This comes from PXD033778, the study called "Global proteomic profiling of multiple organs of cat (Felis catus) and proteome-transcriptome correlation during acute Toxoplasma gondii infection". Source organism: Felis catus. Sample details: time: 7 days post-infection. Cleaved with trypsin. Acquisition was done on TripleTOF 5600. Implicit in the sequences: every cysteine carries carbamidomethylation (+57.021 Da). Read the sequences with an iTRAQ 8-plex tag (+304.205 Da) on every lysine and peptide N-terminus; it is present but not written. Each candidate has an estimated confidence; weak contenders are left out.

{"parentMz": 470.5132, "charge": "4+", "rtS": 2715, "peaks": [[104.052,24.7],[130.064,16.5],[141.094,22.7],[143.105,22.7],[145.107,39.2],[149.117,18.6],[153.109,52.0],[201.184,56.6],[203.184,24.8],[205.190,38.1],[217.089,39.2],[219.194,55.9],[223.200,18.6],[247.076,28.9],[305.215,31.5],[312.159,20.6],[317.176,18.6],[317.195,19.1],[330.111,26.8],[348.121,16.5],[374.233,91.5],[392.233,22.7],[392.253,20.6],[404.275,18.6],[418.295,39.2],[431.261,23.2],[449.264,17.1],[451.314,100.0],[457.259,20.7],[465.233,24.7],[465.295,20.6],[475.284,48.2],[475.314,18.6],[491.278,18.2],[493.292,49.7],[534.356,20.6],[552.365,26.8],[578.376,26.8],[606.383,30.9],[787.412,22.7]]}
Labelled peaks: 451.314 [y1]; 552.365 [y2]; 493.292 [b2]; 606.383 [b3]; 534.356 [y2-H2O]; 475.284 [b2-H2O]; 465.295 [a2]; 578.376 [a3]; 330.111 [int(MDT-H2O)]; 348.121 [int(MDT)]; 104.052 [immonium M]; 305.215 [cleaved tag]
Match: STLMDTLFNTK
How sure: 90%
Molecular formula: C69[13C]14H139N19[15N]2O25S
Monoisotopic mass: 1878.0382 Da
Backbone bonds with an ion: 4 of 10
Observed mass: 1878.024 Da
Stretches of unproven order: S1-T2, M4-N9